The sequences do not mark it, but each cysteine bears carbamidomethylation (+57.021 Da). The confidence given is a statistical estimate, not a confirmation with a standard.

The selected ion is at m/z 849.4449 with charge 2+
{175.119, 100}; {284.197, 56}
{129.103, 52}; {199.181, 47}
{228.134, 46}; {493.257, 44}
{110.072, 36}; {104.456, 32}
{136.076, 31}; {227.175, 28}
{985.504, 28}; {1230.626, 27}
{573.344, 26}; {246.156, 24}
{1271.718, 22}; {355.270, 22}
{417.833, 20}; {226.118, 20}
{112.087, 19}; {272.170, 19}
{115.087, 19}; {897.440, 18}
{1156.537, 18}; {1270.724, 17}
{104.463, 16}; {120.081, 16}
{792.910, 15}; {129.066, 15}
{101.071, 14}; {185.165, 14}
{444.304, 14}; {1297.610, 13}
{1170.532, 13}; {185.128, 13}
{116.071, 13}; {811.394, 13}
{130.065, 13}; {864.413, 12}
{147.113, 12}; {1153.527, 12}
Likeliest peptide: ILGVQSDAPEDEIRR
Chance of being right: 99%
Precursor error: +0.5 ppm | Backbone bonds with an ion: 7 of 14 | Protein: DnaJ C-terminal domain protein (L490_1161, A0ABR4R8S6) | Order not fixed by the main ion series: V4-D7, A8-D11, I13-R14
Peak assignments:
101.071	imm Q
112.087	imm R-NH3
175.119	y1
199.181	a2
227.175	b2
228.134	VQ internal
284.197	b3
444.304	y3
493.257	y8²⁺
573.344	y4
792.910	y14²⁺
897.440	y7-NH3
985.504	y8
1170.532	y10-NH3
1297.610	y11-H2O

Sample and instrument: The analysed material came from Bordetella bronchiseptica. Conditions of this sample: material: cells; medium: Stainer-Scholte medium. Enzymatic digestion was performed using trypsin. Acquisition instrument: Q Exactive.